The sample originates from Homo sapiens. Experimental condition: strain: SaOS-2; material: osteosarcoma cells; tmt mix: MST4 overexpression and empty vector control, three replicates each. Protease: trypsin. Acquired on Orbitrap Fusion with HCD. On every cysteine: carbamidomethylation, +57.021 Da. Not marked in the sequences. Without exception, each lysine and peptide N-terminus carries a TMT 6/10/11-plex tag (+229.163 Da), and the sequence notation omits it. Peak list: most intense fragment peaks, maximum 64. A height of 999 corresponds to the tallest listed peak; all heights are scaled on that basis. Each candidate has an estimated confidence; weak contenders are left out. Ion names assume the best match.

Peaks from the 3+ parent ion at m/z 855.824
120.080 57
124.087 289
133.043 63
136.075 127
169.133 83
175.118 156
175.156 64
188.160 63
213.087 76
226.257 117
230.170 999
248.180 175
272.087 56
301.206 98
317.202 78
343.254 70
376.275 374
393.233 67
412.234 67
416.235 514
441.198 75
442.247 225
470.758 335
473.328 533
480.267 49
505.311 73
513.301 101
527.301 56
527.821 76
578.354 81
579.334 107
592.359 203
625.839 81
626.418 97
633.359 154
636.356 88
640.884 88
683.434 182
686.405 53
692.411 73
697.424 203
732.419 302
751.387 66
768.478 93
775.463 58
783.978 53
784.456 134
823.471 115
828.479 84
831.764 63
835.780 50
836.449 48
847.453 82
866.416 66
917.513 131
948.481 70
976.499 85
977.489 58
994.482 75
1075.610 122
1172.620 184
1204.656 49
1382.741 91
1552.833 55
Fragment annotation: 376.275 y1, 473.328 y2, 633.359 y3, 732.419 y4, 847.453 y5, 976.499 y6, 1172.620 y8, 1382.741 y10, 1075.610 y15(2+), 301.206 b1, 416.235 b2, 592.359 b7(2+), 640.884 b8(2+), 697.424 b9(2+), 917.513 b13(2+), 441.198 internal PVED, 768.478 internal PAIKE, 133.043 immonium C(cam), 230.170 whole tag
Putative IDs:
1. ADPAIKEPLPVEDVCPK [99%]
Cleavages seen: 11 of 16
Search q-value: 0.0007
Source protein: A-kinase anchor protein 1, mitochondrial (AKAP1, Q92667)
Position in protein: 50-66
Species: Homo sapiens
Order not fixed by the main ion series: P3-E7, P10-V11